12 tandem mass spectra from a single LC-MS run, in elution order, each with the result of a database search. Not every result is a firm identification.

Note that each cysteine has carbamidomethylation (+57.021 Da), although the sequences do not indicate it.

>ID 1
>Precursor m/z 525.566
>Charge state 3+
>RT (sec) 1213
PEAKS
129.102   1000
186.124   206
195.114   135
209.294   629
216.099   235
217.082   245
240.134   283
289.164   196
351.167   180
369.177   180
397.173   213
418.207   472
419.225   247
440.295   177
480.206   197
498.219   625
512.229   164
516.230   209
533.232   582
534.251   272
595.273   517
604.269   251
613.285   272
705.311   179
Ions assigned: 419.225 [y4]; 534.251 [y5]; 516.230 [b4]; 613.285 [b5]; 216.099 [y2-H2O]; 217.082 [y2-NH3]; 240.134 [b2-H2O]; 369.177 [b3-H2O]; 498.219 [b4-H2O]; 595.273 [b5-H2O]; 186.124 [int(GK)]; 195.114 [int(PP)]; 397.173 [int(PPSD)]
Top hit: EKEEPPSDEDGKQS
Posterior probability: 90%
Matched intensity: 47%
Species: Amycolatopsis mediterranei
Stretches of unproven order: E1-E4, P6-E9, G11-S14
Probably mixed in: VAEHGTSSTTADEGGR, 3+, precursor 525.57. Ions: 289.164 [y3]; 418.207 [y4]; 533.232 [y5]; 604.269 [y6]; 705.311 [y7]

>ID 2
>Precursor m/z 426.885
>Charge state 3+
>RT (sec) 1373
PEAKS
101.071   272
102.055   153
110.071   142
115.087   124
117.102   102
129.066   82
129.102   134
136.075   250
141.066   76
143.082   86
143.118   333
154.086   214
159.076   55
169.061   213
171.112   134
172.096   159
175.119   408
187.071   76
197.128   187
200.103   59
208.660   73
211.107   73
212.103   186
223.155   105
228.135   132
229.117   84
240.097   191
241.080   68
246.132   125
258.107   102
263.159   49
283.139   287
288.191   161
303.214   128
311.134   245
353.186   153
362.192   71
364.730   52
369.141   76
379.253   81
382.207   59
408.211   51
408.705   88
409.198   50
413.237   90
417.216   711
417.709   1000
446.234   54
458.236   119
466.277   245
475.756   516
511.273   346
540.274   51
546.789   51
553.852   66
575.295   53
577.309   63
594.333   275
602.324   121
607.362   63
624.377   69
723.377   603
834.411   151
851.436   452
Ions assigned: 175.119 [y1]; 303.214 [y2]; 466.277 [y3]; 594.333 [y4]; 723.377 [y5]; 362.192 [y5++]; 851.436 [y6]; 475.756 [y7++]; 511.273 [y8++]; 546.789 [y9++]; 187.071 [b2]; 258.107 [b3]; 577.309 [y4-NH3]; 353.186 [y5-H2O++]; 834.411 [y6-NH3]; 417.216 [y6-H2O++]; 417.709 [y6-NH3++]; 169.061 [b2-H2O]; 240.097 [b3-H2O]; 311.134 [b4-H2O]; 102.055 [a1]; 159.076 [a2]; 115.087 [int(AA-CO)]; 129.066 [int(GA)]; 143.082 [int(AA)]; 143.118 [int(AV-CO)]; 171.112 [int(AV)]; 200.103 [int(GAA)]; 228.135 [int(VQ)]; 101.071 [imm. Q]; 136.075 [imm. Y]
Top hit: EGAAVQEQYKR
Posterior probability: 99%
Matched intensity: 70%
Species: Amycolatopsis mediterranei
Stretches of unproven order: E1-G2

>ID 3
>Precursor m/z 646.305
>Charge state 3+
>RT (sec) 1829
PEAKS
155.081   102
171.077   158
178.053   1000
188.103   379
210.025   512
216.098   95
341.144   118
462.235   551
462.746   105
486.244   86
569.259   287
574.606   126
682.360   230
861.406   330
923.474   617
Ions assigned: 486.244 [y4]; 682.360 [y6]; 923.474 [y9]; 462.235 [y9++]; 861.406 [y17++]; 574.606 [y17+++]; 216.098 [b2]; 188.103 [a2]; 155.081 [int(PG)]; 341.144 [int(PGGE)]; 569.259 [int(PGGELD)]
Top hit: NTPGGELDTEPGSPVHSSR
Posterior probability: 60%
Alternatives: something unlisted, probability 40%

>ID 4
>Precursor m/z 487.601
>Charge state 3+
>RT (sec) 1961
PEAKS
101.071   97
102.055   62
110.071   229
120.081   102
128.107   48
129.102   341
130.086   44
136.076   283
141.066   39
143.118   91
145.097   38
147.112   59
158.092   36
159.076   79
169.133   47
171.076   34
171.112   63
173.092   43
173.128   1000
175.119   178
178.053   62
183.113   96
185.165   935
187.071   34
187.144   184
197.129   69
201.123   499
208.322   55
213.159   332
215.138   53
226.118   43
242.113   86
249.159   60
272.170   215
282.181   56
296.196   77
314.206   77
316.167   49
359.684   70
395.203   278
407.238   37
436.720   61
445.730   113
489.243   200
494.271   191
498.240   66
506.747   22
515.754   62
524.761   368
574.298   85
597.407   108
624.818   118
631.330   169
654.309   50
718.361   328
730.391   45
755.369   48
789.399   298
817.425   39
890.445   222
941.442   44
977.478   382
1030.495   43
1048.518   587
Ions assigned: 175.119 [y1]; 395.203 [y3]; 494.271 [y4]; 631.330 [y5]; 316.167 [y5++]; 718.361 [y6]; 359.684 [y6++]; 789.399 [y7]; 890.445 [y8]; 445.730 [y8++]; 977.478 [y9]; 489.243 [y9++]; 1048.518 [y10]; 524.761 [y10++]; 574.298 [y11++]; 624.818 [y12++]; 213.159 [b2]; 314.206 [b3]; 158.092 [y1-NH3]; 436.720 [y8-H2O++]; 515.754 [y10-H2O++]; 296.196 [b3-H2O]; 185.165 [a2]; 141.066 [int(AS-H2O)]; 143.118 [int(VA-CO)]; 145.097 [int(TA-CO)]; 159.076 [int(AS)]; 171.112 [int(VA)]; 173.092 [int(TA)]; 173.128 [int(VT-CO)]; 183.113 [int(VT-H2O)]; 201.123 [int(VT)]; 110.071 [imm. H]; 136.076 [imm. Y]
Top hit: IVTVASTASHVGYR
Posterior probability: 99%
Matched intensity: 77%
Species: Amycolatopsis mediterranei
Stretches of unproven order: I1-V2, G12-Y13

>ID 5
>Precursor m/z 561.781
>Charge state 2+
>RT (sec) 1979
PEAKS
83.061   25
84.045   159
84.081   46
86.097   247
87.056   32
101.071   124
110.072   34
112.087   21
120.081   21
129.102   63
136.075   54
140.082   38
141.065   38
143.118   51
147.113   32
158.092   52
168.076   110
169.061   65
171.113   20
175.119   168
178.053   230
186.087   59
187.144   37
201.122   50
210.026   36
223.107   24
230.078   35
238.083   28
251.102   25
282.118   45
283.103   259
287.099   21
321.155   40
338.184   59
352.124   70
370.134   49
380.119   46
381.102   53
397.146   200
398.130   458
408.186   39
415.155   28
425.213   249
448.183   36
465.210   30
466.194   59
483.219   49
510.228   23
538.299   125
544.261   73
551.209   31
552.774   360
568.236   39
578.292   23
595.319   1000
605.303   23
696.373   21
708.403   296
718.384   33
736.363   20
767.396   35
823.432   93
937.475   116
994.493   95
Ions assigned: 175.119 [y1]; 338.184 [y2]; 425.213 [y3]; 538.299 [y4]; 595.319 [y5]; 708.403 [y6]; 823.432 [y7]; 937.475 [y8]; 994.493 [y9]; 186.087 [b2]; 415.155 [b4]; 321.155 [y2-NH3]; 408.186 [y3-NH3]; 578.292 [y5-NH3]; 168.076 [b2-H2O]; 169.061 [b2-NH3]; 282.118 [b3-H2O]; 283.103 [b3-NH3]; 397.146 [b4-H2O]; 398.130 [b4-NH3]; 510.228 [b5-H2O]; 568.236 [b6-NH3]; 101.071 [a1]; 158.092 [a2]; 552.774 [precursor-H2O++]; 143.118 [int(IG-CO)]; 171.113 [int(IG)]; 201.122 [int(LS)]; 223.107 [int(SY-CO)]; 230.078 [int(ND)]; 251.102 [int(SY)]; 287.099 [int(GND)]; 84.045 [imm. Q-NH3]; 86.097 [imm. L/I]; 87.056 [imm. N]; 112.087 [imm. R-NH3]; 136.075 [imm. Y]
Top hit: QGNDIGLSYR
Posterior probability: 99%
Matched intensity: 79%
Species: Amycolatopsis mediterranei
Stretches of unproven order: none

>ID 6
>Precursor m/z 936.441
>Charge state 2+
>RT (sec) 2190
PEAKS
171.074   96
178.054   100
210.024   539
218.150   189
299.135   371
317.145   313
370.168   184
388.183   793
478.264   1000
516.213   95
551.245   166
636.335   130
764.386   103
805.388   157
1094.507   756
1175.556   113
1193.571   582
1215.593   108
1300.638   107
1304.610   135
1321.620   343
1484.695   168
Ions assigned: 218.150 [y2]; 478.264 [y4]; 636.335 [y6]; 764.386 [y7]; 1094.507 [y10]; 1193.571 [y11]; 1321.620 [y12]; 1484.695 [y13]; 317.145 [b3]; 388.183 [b4]; 551.245 [b5]; 1175.556 [y11-H2O]; 1304.610 [y12-NH3]; 171.074 [b2-H2O]; 299.135 [b3-H2O]; 370.168 [b4-H2O]
Top hit: STQAYQVNTDQGTPYAK
Posterior probability: 99%
Matched intensity: 83%
Species: Amycolatopsis mediterranei
Stretches of unproven order: S1-Q3, N8-D10, G12-T13, P14-Y15, A16-K17

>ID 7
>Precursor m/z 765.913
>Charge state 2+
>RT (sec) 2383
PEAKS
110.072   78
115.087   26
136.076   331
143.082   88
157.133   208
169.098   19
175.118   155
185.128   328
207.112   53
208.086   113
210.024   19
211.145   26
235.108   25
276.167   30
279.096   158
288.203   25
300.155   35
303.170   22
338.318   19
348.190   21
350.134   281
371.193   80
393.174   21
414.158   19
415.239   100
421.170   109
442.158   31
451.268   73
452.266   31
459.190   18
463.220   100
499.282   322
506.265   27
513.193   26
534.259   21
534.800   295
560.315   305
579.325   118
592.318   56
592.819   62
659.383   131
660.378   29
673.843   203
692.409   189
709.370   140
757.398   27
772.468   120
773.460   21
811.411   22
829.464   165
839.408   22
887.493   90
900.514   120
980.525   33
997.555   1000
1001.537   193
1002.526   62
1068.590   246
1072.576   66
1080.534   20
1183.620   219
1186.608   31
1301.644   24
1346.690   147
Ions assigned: 175.118 [y1]; 288.203 [y2]; 451.268 [y3]; 579.325 [y4]; 692.409 [y5]; 829.464 [y6]; 415.239 [y6++]; 900.514 [y7]; 997.555 [y8]; 499.282 [y8++]; 1068.590 [y9]; 534.800 [y9++]; 1183.620 [y10]; 592.318 [y10++]; 1346.690 [y11]; 673.843 [y11++]; 709.370 [y12++]; 185.128 [b2]; 348.190 [b3]; 463.220 [b4]; 534.259 [b5]; 839.408 [b8]; 1080.534 [b10]; 980.525 [y8-NH3]; 157.133 [a2]; 811.411 [a8]; 757.398 [precursor-NH3++]; 169.098 [int(AP)]; 207.112 [int(AY-CO)]; 235.108 [int(AY)]; 279.096 [int(YD)]; 350.134 [int(AYD)]; 421.170 [int(AYDA)]; 110.072 [imm. H]; 136.076 [imm. Y]; 592.819 [y10++ M+1]
Top hit: IAYDAPAHLQYLR
Posterior probability: 90%
Matched intensity: 76%
Species: Amycolatopsis mediterranei
Stretches of unproven order: none
Probably mixed in: AASDNANDLVGNLTR, 2+, precursor 765.88. Ions: 143.082 [b2]; 276.167 [y2]; 560.315 [y5]; 659.383 [y6]; 772.468 [y7]; 887.493 [y8]; 1001.537 [y9]; 1072.576 [y10]; 1301.644 [y12]

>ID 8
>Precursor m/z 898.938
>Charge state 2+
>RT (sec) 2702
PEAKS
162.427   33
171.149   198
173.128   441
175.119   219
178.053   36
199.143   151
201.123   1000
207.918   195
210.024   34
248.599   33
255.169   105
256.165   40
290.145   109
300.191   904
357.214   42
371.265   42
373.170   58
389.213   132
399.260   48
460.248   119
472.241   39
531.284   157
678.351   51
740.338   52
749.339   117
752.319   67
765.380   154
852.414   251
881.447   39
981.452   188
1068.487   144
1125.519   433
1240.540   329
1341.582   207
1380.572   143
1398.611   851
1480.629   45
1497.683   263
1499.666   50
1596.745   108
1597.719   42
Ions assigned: 175.119 [y1]; 290.145 [y2]; 389.213 [y3]; 460.248 [y4]; 531.284 [y5]; 678.351 [y6]; 765.380 [y7]; 852.414 [y8]; 981.452 [y9]; 1068.487 [y10]; 1125.519 [y11]; 1240.540 [y12]; 1341.582 [y13]; 1398.611 [y14]; 1497.683 [y15]; 749.339 [y15++]; 1596.745 [y16]; 201.123 [b2]; 300.191 [b3]; 399.260 [b4]; 1480.629 [y15-NH3]; 740.338 [y15-H2O++]; 173.128 [a2]; 371.265 [a4]; 171.149 [int(VV-CO)]; 199.143 [int(VV)]; 256.165 [int(VVG)]; 357.214 [int(VVGT)]; 373.170 [int(VGTD)]
Top hit: TVVVGTDGSESSFAAVDR
Posterior probability: 99%
Matched intensity: 89%
Species: Amycolatopsis mediterranei
Stretches of unproven order: T1-V2

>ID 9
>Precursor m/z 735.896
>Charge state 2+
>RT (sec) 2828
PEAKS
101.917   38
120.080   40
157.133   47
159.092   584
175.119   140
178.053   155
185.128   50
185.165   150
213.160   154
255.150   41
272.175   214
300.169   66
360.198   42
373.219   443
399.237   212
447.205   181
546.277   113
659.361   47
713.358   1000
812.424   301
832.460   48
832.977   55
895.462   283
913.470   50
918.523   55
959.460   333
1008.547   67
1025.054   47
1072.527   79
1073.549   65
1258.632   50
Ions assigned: 175.119 [y1]; 373.219 [y3]; 713.358 [y7]; 812.424 [y8]; 959.460 [y9]; 1072.527 [y10]; 1258.632 [y11]; 213.160 [b2]; 399.237 [b3]; 659.361 [b5]; 895.462 [y9-CH4SO]; 1008.547 [y10-CH4SO]; 185.165 [a2]; 272.175 [int(WI-CO)]; 300.169 [int(WI)]; 360.198 [int(IM[Oxidation]V)]; 447.205 [int(WIM[Oxidation])]; 546.277 [int(VWIM[Oxidation])]; 159.092 [imm. W]
Top hit: IVWIM[Oxidation]VPAGDPTR
Posterior probability: 99%
Matched intensity: 87%
Species: Amycolatopsis mediterranei
Stretches of unproven order: I1-V2, P7-D10, P11-T12

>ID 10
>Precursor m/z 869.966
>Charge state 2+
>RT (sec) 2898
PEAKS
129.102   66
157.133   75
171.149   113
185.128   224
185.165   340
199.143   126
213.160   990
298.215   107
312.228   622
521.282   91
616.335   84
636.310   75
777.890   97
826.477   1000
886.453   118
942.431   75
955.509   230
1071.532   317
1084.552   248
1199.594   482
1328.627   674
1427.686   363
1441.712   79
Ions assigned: 521.282 [y4]; 636.310 [y5]; 886.453 [y7]; 1071.532 [y9]; 1441.712 [y13]; 185.128 [b2]; 298.215 [b3]; 157.133 [a2]
Top hit: AILADALGQHLDAFQR
Posterior probability: 90%
Matched intensity: 16%
Species: Amycolatopsis mediterranei
Stretches of unproven order: A1-I2, A4-L7, G8-Q9, H10-L11, A13-R16

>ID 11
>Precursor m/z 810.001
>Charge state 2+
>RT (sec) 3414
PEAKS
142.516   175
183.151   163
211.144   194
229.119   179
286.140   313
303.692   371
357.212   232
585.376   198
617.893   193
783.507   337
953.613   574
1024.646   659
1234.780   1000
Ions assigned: 585.376 [y5]; 783.507 [y7]; 953.613 [y9]; 1024.646 [y10]; 1234.780 [y12]; 617.893 [y12++]; 229.119 [b2]; 286.140 [b3]; 183.151 [int(PL-CO)]; 211.144 [int(PL)]
Top hit: LDGVPLAGLVVSPLLR
Posterior probability: 90%
Matched intensity: 83%
Species: Amycolatopsis mediterranei
Stretches of unproven order: L1-D2, P5-L6, G8-L9, S12-R16

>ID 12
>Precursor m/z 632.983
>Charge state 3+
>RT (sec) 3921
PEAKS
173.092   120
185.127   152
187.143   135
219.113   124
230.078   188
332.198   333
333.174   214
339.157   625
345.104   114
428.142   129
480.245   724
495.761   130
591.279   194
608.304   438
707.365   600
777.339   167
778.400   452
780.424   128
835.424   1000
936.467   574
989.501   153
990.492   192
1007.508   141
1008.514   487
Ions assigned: 333.174 [y3]; 480.245 [y4]; 608.304 [y5]; 707.365 [y6]; 778.400 [y7]; 835.424 [y8]; 936.467 [y9]; 1007.508 [y10]; 230.078 [b3]; 345.104 [b4]; 777.339 [b8]; 591.279 [y5-NH3]; 989.501 [y10-H2O]; 990.492 [y10-NH3]; 428.142 [b5-H2O]; 173.092 [int(AT)]; 185.127 [int(AL)]; 219.113 [int(FA)]
Top hit: GGDDTLFALATGAVQFGEK
Posterior probability: 99%
Matched intensity: 76%
Species: Amycolatopsis mediterranei
Stretches of unproven order: G1-D3, T5-A8, G17-K19

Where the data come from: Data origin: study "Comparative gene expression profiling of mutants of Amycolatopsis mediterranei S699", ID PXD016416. Sample source (organism): Amycolatopsis mediterranei S699. Proteome profiling compares wild type Amycolatopsis mediterranei S699 with the mutant DCO#34, which produces 24-desmethylrifamycin B, at 42 h and 96 h of growth to study how rifamycin and its analog are made. A strain that does not produce the analog serves as negative control. The sample: material: cells. Digestion protease: trypsin. What were the spectra measured on? Q Exactive.